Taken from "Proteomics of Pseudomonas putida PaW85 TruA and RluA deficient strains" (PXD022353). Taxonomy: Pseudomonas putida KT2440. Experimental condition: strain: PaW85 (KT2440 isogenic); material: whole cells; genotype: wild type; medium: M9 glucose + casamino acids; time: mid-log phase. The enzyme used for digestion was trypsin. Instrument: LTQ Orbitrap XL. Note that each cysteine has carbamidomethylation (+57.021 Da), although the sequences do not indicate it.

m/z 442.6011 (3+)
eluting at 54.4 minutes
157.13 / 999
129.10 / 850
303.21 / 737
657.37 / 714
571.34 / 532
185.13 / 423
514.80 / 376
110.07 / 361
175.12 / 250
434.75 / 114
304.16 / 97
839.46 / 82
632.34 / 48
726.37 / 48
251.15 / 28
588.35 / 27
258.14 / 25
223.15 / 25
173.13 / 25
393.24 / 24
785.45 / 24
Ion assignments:
y1 175.12
y2 303.21
y6 657.37
y7 785.45
y7²⁺ 393.24
y10²⁺ 514.80
y11²⁺ 571.34
b2 185.13
a2 157.13
int. LGS 258.14
Peptide call: ALLGSVKPAADKR
Conf.: 0.99
Not ruled out: -
Mods: none | Formula: C58H104N18O17 | Precursor error: -0.9 ppm | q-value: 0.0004 | Source protein: N-succinyl-L,L-diaminopimelate aminotransferase alternative (dapC, Q88MI3) | Protein positions: 18-30 | Order taken from the database: A1-L2, G4-V6, P8-D11